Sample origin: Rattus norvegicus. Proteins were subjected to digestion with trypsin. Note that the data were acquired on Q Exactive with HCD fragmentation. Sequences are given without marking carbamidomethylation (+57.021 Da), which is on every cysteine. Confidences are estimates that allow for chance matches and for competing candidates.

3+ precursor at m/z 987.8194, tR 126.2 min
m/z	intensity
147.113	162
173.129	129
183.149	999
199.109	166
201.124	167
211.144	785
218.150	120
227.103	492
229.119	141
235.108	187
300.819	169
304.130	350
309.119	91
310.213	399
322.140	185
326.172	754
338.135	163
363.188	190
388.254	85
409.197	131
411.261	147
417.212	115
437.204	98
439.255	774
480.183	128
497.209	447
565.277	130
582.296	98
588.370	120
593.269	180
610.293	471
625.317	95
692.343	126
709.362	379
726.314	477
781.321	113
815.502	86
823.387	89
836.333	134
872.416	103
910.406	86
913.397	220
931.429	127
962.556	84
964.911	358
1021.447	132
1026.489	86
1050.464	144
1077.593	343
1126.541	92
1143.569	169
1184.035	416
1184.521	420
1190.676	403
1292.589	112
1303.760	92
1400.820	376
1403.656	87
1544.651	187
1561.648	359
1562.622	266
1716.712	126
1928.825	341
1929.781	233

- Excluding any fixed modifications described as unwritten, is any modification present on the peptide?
  No, none.

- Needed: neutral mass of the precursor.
  Neutral mass: 2960.436 Da; formula: (m/z − 1.00728) × 3.

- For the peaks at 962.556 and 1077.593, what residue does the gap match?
  They sit 115.037 apart, and that matches aspartate (D) (residue mass 115.027).

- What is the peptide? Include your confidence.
  RHDSTEPSSTSSSSDPILDFNISLAVAK [99%]

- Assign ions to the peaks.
  147.113 y1, 218.150 y2, 388.254 y4, 588.370 y6, 815.502 y8, 962.556 y9, 1077.593 y10, 1190.676 y11, 1303.760 y12, 1400.820 y13, 409.197 b3, 726.314 b6, 910.406 b8, 593.269 b11²⁺, 1561.648 b15, 781.321 b15²⁺, 201.124 y2-NH3, 326.172 DPI internal, 439.255 DPIL internal

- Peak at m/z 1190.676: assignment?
  m/z 1190.676 represents y11, namely the last 11 residues (LDFNISLAVAK), charge 1+.

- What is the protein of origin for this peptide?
  Na(+)/H(+) exchange regulatory cofactor NHE-RF1 (Nherf1, Q9JJ19), residues 302 to 329.

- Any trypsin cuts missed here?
  The missed-cleavage count is 1, with no cut after R1.

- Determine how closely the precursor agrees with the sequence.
  Referenced to the computed m/z of 987.8194, the error is 0.0 ppm.